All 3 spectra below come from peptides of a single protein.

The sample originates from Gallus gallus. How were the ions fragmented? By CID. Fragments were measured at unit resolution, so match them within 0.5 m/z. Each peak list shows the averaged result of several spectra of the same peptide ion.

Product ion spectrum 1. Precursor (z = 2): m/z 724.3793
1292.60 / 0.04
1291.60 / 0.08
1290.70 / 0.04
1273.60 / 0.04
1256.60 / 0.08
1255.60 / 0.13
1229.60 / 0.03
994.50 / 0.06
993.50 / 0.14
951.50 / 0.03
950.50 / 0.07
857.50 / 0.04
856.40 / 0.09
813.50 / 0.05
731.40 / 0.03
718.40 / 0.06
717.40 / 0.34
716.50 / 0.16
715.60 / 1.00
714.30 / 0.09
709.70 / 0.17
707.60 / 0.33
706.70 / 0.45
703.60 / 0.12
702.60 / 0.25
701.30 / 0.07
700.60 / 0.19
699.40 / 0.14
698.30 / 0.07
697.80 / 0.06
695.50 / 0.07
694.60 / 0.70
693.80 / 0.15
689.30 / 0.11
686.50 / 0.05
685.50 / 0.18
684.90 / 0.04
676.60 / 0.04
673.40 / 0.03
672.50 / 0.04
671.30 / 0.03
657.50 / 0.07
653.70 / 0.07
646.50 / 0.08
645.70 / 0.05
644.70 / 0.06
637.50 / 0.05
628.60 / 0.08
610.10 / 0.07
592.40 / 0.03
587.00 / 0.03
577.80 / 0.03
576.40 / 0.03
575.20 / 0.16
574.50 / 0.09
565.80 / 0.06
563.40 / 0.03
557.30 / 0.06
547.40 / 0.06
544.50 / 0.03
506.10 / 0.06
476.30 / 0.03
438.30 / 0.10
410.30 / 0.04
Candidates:
#1 AASAHHRPGSSLTR - 0.99
Assigned peaks:
* 476.30 = y4
* 563.40 = y5
* 717.40 = y7
* 574.50 = y10^2+
* 689.30 = y13^2+
* 438.30 = b5
* 575.20 = b6
* 731.40 = b7
* 1273.60 = b13
* 699.40 = y7-18
* 856.40 = y8-17
* 993.50 = y9-17
* 557.30 = b6-18
* 714.30 = b7-17
* 1255.60 = b13-18
* 410.30 = a5
* 547.40 = a6
* 715.60 = parent-18^2+
* 718.40 = y7 M+1
* 994.50 = y9-17 M+1

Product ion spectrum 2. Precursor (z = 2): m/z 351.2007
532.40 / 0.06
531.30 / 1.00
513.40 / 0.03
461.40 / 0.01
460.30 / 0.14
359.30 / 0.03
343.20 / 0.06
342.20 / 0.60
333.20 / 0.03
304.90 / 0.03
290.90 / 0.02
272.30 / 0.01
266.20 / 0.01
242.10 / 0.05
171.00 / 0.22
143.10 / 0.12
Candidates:
#1 AVATSPR - 0.98
Assigned peaks:
* 272.30 = y2
* 359.30 = y3
* 460.30 = y4
* 531.30 = y5
* 171.00 = b2
* 242.10 = b3
* 513.40 = y5-18
* 143.10 = a2
* 342.20 = parent-18^2+
* 461.40 = y4 M+1
* 532.40 = y5 M+1

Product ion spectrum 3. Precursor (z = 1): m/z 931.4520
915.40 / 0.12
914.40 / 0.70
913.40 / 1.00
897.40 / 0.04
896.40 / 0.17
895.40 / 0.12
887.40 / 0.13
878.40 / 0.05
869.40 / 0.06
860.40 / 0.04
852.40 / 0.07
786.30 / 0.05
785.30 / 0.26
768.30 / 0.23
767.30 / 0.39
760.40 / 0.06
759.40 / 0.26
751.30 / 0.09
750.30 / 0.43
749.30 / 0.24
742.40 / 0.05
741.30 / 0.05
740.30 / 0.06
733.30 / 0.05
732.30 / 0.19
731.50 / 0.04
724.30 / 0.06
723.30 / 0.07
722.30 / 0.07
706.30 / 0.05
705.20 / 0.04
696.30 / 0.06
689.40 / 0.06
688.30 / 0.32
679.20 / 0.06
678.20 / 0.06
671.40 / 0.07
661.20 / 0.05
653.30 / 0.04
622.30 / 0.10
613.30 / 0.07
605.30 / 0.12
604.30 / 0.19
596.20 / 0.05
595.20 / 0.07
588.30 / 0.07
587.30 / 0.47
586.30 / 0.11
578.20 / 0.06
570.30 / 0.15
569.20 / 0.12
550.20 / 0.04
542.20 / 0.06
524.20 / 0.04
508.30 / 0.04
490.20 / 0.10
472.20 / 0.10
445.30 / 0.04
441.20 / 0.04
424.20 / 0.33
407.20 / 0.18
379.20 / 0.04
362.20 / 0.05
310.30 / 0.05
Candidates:
#1 ATATYNYK - 0.99
Assigned peaks:
* 424.20 = y3
* 587.30 = y4
* 688.30 = y5
* 759.40 = y6
* 622.30 = b6
* 785.30 = b7
* 407.20 = y3-17
* 570.30 = y4-17
* 490.20 = b5-18
* 604.30 = b6-18
* 767.30 = b7-18
* 913.40 = parent-18
* 588.30 = y4 M+1
* 689.40 = y5 M+1
* 760.40 = y6 M+1
* 768.30 = b7-18 M+1
* 786.30 = b7 M+1

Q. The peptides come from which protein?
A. Vitellogenin-1 (VTG1, P87498).